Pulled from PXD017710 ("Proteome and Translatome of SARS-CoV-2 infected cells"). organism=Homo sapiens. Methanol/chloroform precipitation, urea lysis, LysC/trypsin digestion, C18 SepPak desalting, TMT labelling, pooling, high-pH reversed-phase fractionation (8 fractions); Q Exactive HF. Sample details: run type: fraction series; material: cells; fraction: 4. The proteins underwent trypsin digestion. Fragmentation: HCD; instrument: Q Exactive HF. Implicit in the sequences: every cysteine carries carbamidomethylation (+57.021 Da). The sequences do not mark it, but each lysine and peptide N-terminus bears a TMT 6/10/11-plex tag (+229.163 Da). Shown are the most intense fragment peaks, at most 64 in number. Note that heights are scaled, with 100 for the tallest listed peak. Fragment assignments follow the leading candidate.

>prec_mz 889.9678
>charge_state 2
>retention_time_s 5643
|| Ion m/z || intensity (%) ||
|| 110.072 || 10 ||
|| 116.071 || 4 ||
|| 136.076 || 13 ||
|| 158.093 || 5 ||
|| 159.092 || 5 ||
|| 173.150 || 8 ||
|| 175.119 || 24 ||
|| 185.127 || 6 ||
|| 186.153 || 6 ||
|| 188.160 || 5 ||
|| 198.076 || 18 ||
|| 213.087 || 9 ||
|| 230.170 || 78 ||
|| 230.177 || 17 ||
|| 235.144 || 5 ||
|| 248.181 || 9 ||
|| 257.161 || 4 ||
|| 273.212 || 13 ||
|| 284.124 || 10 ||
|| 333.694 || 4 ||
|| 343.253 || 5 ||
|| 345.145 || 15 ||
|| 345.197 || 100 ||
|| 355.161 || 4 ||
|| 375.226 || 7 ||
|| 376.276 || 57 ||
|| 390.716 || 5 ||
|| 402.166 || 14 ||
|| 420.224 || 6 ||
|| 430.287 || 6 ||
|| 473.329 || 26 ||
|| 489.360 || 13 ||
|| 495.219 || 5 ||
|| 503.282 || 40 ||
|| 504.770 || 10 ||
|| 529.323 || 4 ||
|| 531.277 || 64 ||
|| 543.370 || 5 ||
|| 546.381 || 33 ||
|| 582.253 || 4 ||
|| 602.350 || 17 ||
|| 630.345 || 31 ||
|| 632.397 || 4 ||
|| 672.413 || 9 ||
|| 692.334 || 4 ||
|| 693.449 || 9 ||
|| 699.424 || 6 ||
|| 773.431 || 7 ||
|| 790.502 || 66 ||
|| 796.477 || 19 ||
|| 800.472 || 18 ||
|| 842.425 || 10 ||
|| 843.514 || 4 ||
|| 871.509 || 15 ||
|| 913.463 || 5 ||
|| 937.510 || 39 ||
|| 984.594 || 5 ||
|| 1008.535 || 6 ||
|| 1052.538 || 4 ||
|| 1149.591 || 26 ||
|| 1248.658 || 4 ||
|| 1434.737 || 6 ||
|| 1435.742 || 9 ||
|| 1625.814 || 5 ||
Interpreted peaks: 175.119 y1 +R | 937.510 y9 | 1052.538 y10 +D | 1149.591 y11 +P | 1248.658 y12 +V | 1434.737 y13 +W | 345.197 b1 +D | 531.277 b2 +W | 630.345 b3 +V | 842.425 b5 +PD | 913.463 b6 +A | 158.093 y1-NH3 | 257.161 y2-NH3 | 420.224 y3-NH3 | 503.282 a2 | 602.350 a3 | 284.124 internal PDA | 355.161 internal PDAA | 136.076 immonium Y | 159.092 immonium W | 230.170 tag ion | 1435.742 y13 isotope
Potential peptides:
* DWVPDAAGTSLYVR | 99%
PTMs: only the fixed ones
Mass error: +0.5 ppm
Matched intensity: 50%
Protein match: Branched-chain-amino-acid aminotransferase, mitochondrial (BCAT2, O15382)
Organism: Homo sapiens
Neutral mass: 1777.921 Da
Order not fixed by the main ion series: A7-V13